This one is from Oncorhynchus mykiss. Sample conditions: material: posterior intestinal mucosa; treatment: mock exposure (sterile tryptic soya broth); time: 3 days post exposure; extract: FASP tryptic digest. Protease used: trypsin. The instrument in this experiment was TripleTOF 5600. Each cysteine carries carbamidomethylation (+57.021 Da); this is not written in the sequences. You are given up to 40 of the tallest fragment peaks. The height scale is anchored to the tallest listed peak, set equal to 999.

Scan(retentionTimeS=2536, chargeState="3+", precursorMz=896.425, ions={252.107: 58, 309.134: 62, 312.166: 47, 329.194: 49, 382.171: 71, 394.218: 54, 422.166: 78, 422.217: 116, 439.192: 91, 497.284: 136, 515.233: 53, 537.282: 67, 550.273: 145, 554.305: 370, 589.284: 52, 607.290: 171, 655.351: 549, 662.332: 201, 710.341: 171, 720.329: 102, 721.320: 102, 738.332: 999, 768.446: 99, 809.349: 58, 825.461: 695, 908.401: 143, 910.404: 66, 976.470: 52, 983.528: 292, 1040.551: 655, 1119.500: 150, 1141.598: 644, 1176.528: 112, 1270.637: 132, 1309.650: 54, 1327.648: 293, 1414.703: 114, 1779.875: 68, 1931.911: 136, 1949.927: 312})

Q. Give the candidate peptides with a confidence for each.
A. GHGGLQGMP[+15.9949]GPNGPSGETGSAGITGPAGPR, probability 98%

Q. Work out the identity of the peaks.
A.
m/z 252.107: b3
m/z 309.134: b4
m/z 312.166: y3-NH3
m/z 329.194: y3
m/z 382.171: P[+15.9949]GPN internal
m/z 394.218: a5
m/z 422.217: b5
m/z 439.192: P[+15.9949]GPNG internal
m/z 497.284: y5
m/z 537.282: y6-NH3
m/z 550.273: b6
m/z 554.305: y6
m/z 589.284: b7-H2O
m/z 607.290: b7
m/z 655.351: y7
m/z 710.341: a8
m/z 720.329: b8-H2O
m/z 721.320: b8-NH3
m/z 738.332: b8
m/z 768.446: y8
m/z 825.461: y9
m/z 908.401: b10
m/z 983.528: y11
m/z 1040.551: y12
m/z 1119.500: b12
m/z 1141.598: y13
m/z 1176.528: b13
m/z 1270.637: y14
m/z 1309.650: y15-H2O
m/z 1327.648: y15
m/z 1414.703: y16
m/z 1779.875: y20
m/z 1931.911: y22-H2O
m/z 1949.927: y22

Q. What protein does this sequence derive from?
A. Collagen alpha-2(I) chain (col1a2, O93484), residues 1018 to 1047 (not unique: other genes encoding it, 11).